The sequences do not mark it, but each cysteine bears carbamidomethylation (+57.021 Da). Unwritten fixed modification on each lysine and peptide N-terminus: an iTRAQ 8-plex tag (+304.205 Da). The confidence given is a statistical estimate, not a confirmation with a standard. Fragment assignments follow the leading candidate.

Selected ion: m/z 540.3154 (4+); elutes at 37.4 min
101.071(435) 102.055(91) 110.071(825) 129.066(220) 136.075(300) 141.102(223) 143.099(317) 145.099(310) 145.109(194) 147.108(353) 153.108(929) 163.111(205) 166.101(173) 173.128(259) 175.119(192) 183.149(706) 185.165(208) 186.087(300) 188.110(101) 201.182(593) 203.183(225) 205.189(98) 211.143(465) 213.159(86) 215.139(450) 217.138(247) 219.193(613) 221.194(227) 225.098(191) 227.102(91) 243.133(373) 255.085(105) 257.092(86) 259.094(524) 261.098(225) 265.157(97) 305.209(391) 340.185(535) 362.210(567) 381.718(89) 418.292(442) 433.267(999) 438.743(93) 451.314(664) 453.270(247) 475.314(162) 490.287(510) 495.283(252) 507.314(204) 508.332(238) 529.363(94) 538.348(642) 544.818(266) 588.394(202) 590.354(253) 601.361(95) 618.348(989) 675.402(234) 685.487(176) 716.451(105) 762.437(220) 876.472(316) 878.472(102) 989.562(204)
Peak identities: 101.071 = immonium Q, 102.055 = immonium E, 110.071 = immonium H, 305.209 = cleaved tag, 340.185 = int. PLE, 381.718 = y4(2+), 433.267 = b1, 438.743 = y5(2+), 451.314 = y1, 453.270 = int. PLEI, 490.287 = b2, 495.283 = y6(2+), 538.348 = y2, 544.818 = y7(2+), 590.354 = a3, 601.361 = y8(2+), 618.348 = b3, 675.402 = y3, 762.437 = y4, 876.472 = y5, 989.562 = y6
Proposed peptide: QGQPLEIVLNSHSK, probability 0.99
Modifications: only the fixed ones | Molecular formula: C81[13C]14H160N26[15N]2O28 | Theoretical neutral mass: 2157.2367 Da | Intensity explained: 41% | Measured neutral mass: 2157.232 Da

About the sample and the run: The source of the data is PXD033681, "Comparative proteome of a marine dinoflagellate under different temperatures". Species sampled: Prorocentrum donghaiense. The sample: material: cells; medium: K medium in filtered seawater (30 psu); itraq mix: 19, 22, 25 and 28 °C, two biological replicates each. Proteolysis: trypsin. Instrument: Q Exactive, HCD.